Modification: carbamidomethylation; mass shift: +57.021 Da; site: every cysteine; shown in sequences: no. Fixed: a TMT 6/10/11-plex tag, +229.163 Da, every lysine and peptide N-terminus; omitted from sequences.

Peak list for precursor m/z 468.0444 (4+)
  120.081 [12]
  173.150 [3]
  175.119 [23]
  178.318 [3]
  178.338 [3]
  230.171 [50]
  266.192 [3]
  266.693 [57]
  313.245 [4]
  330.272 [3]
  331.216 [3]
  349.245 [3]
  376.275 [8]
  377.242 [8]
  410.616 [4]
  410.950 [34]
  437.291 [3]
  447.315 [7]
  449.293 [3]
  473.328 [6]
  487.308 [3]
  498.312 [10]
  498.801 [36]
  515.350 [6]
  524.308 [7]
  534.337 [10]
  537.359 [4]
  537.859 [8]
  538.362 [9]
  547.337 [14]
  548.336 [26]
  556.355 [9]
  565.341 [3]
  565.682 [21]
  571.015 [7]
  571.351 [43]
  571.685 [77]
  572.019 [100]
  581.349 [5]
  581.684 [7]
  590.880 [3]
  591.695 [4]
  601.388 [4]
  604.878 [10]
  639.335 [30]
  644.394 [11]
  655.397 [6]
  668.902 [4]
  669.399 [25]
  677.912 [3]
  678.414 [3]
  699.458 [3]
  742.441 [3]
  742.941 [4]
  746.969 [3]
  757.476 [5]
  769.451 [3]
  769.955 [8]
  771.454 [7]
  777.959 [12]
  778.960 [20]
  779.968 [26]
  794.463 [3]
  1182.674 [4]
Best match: FFDKVIEKR
Match probability: 99%
Chemical formula: C80[13C]12H148N17[15N]3O20; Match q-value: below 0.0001; Neutral mass: 1868.148 Da
Peak assignments: 175.119 y1, 266.693 y2 2+, 331.216 y3 2+, 437.291 y5 2+, 410.950 y6 3+, 449.293 y7 3+, 746.969 y8 2+, 498.312 y8 3+, 377.242 b1, 524.308 b2, 639.335 b3, 498.801 b4 2+, 548.336 b5 2+, 604.878 b6 2+, 669.399 b7 2+, 515.350 y2-NH3, 644.394 y3-NH3, 757.476 y4-NH3, 349.245 a1, 699.458 internal-KVIE, 120.081 imm. F, 230.171 whole tag

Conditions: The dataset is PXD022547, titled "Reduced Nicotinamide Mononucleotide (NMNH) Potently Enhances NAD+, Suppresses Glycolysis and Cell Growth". The sample originates from Homo sapiens. Proteins extracted in 8 M urea, reduced, alkylated, trypsin digested 14 h, TMT sixplex labelled, pooled, desalted, HPLC fractionated; nano-LC-MS/MS on Orbitrap Fusion Lumos in data-dependent acquisition. Sample conditions: material: cultured cells. The sample was digested using trypsin. The instrument was Orbitrap Fusion Lumos, and the fragmentation method was HCD.